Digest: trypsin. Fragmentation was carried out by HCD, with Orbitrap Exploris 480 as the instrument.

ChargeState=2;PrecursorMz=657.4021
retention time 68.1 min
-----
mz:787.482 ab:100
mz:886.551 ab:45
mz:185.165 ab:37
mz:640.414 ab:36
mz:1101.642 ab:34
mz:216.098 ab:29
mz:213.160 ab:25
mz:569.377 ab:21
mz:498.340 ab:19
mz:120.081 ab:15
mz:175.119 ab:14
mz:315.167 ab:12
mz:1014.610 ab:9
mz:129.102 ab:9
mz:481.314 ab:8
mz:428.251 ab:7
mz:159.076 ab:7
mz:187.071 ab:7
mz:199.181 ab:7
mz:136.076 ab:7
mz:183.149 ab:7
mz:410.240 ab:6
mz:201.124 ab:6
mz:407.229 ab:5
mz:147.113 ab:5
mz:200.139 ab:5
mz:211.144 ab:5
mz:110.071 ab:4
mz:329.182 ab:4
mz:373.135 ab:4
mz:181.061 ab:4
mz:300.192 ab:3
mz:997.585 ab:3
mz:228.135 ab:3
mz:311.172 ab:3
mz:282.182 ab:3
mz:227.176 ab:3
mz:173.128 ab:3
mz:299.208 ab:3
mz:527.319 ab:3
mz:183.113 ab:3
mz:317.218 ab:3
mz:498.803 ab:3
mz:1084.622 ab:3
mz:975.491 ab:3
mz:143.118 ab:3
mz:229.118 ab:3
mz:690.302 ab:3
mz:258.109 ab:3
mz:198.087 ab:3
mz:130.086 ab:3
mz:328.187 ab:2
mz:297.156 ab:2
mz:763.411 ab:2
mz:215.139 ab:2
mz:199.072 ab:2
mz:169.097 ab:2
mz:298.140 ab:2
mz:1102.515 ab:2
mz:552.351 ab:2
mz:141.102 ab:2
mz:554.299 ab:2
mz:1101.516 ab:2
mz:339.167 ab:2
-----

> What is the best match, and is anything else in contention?
1. VLSQVFAAPLIR (0.99)

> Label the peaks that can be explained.
  120.08 imm(F)
  141.10 internal-AP-28
  169.10 internal-AP
  173.13 internal-LS-28
  175.12 y1
  183.11 internal-LS-18
  183.15 internal-PL-28
  185.17 a2
  198.09 internal-SQ-18
  199.18 internal-LI-28
  200.14 internal-QV-28
  201.12 internal-LS
  211.14 internal-PL
  213.16 b2
  216.10 internal-SQ
  227.18 internal-LI
  228.14 internal-QV
  282.18 b3-18
  297.16 internal-SQV-18
  300.19 b3
  311.17 internal-LSQ-18
  315.17 internal-SQV
  329.18 internal-LSQ
  410.24 b4-18
  428.25 b4
  481.31 y4-17
  498.34 y4
  527.32 b5
  552.35 y5-17
  569.38 y5
  640.41 y6
  787.48 y7
  886.55 y8
  997.59 y9-17
  1014.61 y9
  1084.62 y10-17
  1101.64 y10

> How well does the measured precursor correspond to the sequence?
Error in ppm: +2.2 (calculated m/z 657.4006).

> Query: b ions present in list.
b2, b3, b4 and b5.